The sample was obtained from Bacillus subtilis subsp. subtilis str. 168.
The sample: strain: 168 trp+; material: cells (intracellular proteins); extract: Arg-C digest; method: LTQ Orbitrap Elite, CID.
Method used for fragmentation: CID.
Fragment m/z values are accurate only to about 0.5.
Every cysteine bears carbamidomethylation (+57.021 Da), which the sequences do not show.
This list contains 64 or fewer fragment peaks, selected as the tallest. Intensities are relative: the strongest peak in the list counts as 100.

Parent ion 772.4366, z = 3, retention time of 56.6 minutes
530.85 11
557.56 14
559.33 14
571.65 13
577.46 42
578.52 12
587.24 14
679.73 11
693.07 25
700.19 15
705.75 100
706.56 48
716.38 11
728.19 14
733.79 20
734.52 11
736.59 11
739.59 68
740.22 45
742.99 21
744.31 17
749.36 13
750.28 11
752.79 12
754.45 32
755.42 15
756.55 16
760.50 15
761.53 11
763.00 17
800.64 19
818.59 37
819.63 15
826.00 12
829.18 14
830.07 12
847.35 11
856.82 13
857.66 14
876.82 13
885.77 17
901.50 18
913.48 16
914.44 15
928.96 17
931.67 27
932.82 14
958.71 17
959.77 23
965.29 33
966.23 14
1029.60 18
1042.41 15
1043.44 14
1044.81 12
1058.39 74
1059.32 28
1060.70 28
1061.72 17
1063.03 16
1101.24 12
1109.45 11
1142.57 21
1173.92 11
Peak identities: {"y5": 577.46, "y5 M+1": 578.52, "y12 2+": 679.73, "b13 2+": 693.07, "y19 3+ or y6": 705.75, "b7": 716.38, "y20 3+": 739.59, "y13 2+": 744.31, "y14 2+ or y7-H2O": 800.64, "y7": 818.59, "y7 M+1": 819.63, "y8": 931.67, "y8 M+1": 932.82, "y17 2+": 965.29, "b10": 1029.60, "y19 2+": 1058.39, "y9": 1060.70, "y9 M+1": 1061.72}
Best hit: VTGESNKIEALIELLKPYGIK [99%]
Precursor mass error: -11.6 ppm | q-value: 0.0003 | Termini: one end was not made by the enzyme | Stretches of unproven order: G3-E4, S5-K7, L15-K16, P17-K21